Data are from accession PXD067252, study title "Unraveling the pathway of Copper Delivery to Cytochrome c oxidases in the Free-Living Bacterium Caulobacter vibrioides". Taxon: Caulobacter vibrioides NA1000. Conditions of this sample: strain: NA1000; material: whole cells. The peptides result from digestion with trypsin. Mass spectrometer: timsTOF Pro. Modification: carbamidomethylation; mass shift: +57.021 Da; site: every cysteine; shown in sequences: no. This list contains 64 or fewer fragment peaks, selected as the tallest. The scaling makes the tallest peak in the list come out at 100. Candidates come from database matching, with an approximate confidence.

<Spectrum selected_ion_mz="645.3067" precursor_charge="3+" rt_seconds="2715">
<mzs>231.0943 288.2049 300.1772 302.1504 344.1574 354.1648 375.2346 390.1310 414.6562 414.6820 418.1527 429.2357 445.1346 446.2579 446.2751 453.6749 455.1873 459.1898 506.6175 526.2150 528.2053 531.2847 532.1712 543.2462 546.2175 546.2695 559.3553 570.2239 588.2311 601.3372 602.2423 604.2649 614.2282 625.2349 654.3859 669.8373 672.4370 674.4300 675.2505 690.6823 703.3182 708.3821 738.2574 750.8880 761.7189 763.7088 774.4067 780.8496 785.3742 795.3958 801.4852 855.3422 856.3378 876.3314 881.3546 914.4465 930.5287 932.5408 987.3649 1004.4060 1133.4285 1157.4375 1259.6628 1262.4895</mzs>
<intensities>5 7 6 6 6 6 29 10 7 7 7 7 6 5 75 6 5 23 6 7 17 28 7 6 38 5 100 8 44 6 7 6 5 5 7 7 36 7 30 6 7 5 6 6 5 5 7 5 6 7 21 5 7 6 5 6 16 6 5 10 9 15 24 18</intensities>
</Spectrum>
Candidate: SDQSQEPTMEEILASIR
Posterior probability: 99%
Modifications: none
Molecular formula: C79H132N22O32S
Calculated mass: 1932.9099 Da
Mass error: -6.0 ppm
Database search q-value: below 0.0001
From protein: Pole-organizing protein popZ (popZ, A0A0H3C7Y4)
Residues: 2-18
Organism: Caulobacter vibrioides
Measured neutral mass: 1932.898 Da
Peak assignments: 288.2049 is y2+, 344.1574 is internal-QSQ, 375.2346 is y3+, 390.1310 is internal-MEE, 418.1527 is b4+, 446.2751 is y4+, 459.1898 is internal-EPTM, 528.2053 is b5-H2O+, 531.2847 is y9++, 546.2175 is b5+, 559.3553 is y5+, 588.2311 is internal-PTMEE, 672.4370 is y6+, 675.2505 is b6+, 801.4852 is y7+, 855.3422 is b8-H2O+, 856.3378 is b8-NH3+, 930.5287 is y8+, 987.3649 is b9-NH3+, 1004.4060 is b9+, 1133.4285 is b10+, 1259.6628 is y11+, 1262.4895 is b11+